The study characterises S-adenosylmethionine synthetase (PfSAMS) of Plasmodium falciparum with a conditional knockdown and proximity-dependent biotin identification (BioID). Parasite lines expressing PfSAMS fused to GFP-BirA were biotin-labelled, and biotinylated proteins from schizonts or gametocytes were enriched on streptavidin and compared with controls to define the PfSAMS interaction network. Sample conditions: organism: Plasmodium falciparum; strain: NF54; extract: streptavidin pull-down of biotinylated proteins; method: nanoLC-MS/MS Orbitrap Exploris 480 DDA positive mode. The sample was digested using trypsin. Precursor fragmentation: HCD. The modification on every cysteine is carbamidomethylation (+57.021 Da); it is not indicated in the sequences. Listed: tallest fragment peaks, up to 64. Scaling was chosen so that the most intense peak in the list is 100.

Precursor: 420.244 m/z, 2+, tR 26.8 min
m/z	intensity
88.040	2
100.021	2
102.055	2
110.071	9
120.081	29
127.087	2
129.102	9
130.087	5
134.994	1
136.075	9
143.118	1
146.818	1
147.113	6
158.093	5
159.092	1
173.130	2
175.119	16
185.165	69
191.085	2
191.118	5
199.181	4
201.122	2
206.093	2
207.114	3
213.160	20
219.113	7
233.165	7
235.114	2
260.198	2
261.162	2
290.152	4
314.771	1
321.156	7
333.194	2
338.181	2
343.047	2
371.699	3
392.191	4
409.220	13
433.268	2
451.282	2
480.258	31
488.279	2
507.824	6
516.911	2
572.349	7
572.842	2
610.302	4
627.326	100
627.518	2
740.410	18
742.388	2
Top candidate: VLFAAYR [almost certain, 99%]
Modified residues: none
Molecular formula: C41H62N10O9
Theoretical neutral mass: 838.4701 Da
Matched intensity: 79%
Bonds covered: 6 of 6
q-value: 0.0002
Observed mass: 838.473 Da
Stretches of unproven order: none
Marked peaks:
ion	m/z
immonium F	120.08
immonium Y	136.08
y1-NH3	158.09
y1	175.12
a2	185.17
int. FA-CO	191.12
b2	213.16
int. FA	219.11
int. LF-CO	233.17
int. LF	261.16
int. FAA	290.15
y2-NH3	321.16
y2	338.18
y3-NH3	392.19
y3	409.22
y4	480.26
y5-NH3	610.30
y5	627.33
y6	740.41